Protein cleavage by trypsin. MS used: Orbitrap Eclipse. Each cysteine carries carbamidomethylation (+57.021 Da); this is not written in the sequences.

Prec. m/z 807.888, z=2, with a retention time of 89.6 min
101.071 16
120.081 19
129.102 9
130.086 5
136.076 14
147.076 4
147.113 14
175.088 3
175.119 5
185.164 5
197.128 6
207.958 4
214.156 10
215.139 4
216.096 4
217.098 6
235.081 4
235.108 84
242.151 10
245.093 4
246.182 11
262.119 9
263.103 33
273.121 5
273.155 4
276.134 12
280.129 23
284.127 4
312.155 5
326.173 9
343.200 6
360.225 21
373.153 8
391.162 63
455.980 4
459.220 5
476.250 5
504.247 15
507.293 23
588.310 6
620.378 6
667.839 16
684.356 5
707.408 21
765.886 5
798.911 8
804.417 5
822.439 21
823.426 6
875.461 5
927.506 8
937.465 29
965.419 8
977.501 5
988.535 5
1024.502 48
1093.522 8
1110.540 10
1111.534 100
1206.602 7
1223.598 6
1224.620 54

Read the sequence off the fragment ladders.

Precursor (2+) at m/z 807.888: neutral mass 1613.761 Da.

In the y series, reading runs from the C-terminus and begins at water plus a proton (19.018):
y1 147.113: +128.095 = K
y2 246.182: +99.069 = V
y3 360.225: +114.043 = N
y4 507.293: +147.068 = F
y5 620.378: +113.085 = L/I
y6 707.408: +87.030 = S
y7 822.439: +115.031 = D
y8 937.465: +115.026 = maybe D
y9 1024.502: +87.037 = S
y10 1111.534: +87.032 = S
y11 1224.620: +113.086 = L/I
From the last y ion to the intact peptide (MH+): 390.15 = residues not identified by this step

Start at 1.007 (a proton) and follow the b series from the N-terminus:
b2 263.103: +262.096 = a gap consistent with D + F, or M + M
b3 391.162: +128.059 = Q
b4 504.247: +113.085 = L/I

From these steps alone: (262.096 Da)QLSS(115.026 Da)DSLFNVK. Each L may be isoleucine.

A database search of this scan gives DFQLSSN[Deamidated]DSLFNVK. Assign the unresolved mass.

DF weighs 262.095, for the gap of 262.096.
N[Deamidated] weighs 115.027, for the gap of 115.026.
Total: 1613.757 Da calculated, 1613.761 Da from the precursor.

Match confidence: very high
Fragment annotation: 147.11 -> y1; 246.18 -> y2; 360.23 -> y3; 507.29 -> y4; 620.38 -> y5; 707.41 -> y6; 822.44 -> y7; 937.47 -> y8; 1024.50 -> y9; 1111.53 -> y10; 1224.62 -> y11; 263.10 -> b2; 391.16 -> b3; 504.25 -> b4; 129.10 -> y1-H2O; 130.09 -> y1-NH3; 343.20 -> y3-NH3; 1093.52 -> y10-H2O; 1206.60 -> y11-H2O; 667.84 -> y12-H2O++; 245.09 -> b2-H2O; 373.15 -> b3-H2O; 235.11 -> a2; 476.25 -> a4; 214.16 -> QL-CO internal; 242.15 -> QL internal; 262.12 -> FN internal; 276.13 -> FQ internal; 101.07 -> Imm-Q; 120.08 -> Imm-F